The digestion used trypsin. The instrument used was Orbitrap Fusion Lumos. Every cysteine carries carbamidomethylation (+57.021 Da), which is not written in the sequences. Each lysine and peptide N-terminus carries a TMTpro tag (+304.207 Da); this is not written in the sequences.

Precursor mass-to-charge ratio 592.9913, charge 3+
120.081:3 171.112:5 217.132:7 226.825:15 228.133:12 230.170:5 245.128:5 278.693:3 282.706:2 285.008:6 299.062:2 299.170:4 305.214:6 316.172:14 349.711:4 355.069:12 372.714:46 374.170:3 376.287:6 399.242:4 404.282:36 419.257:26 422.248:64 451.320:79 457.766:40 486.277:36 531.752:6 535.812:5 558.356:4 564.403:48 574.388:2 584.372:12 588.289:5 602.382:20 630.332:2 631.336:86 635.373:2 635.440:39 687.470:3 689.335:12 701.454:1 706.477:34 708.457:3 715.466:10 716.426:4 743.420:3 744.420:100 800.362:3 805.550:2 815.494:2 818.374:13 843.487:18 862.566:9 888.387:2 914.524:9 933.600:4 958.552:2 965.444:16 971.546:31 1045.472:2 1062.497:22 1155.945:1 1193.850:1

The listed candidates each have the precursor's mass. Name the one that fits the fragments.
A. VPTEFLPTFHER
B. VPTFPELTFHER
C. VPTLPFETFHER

C fits best.

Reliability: 99%
Ion assignments: 120.081 -> imm. F; 305.214 -> intact tag; 376.287 -> a1; 404.282 -> b1; 531.752 -> y8^2+; 574.388 -> a3; 584.372 -> b3-H2O; 588.289 -> y4; 602.382 -> b3; 687.470 -> a4; 689.335 -> y5; 715.466 -> b4; 800.362 -> y6-H2O; 818.374 -> y6; 965.444 -> y7; 1045.472 -> y8-NH3; 1062.497 -> y8
Probable co-eluting peptide: NPDIVAGVAALK, 3+, precursor 592.70. Ions: 451.320 -> y1; 564.403 -> y2; 631.336 -> b3; 635.440 -> y3; 706.477 -> y4; 744.420 -> b4; 805.550 -> y5; 843.487 -> b5; 862.566 -> y6; 914.524 -> b6; 933.600 -> y7; 971.546 -> b7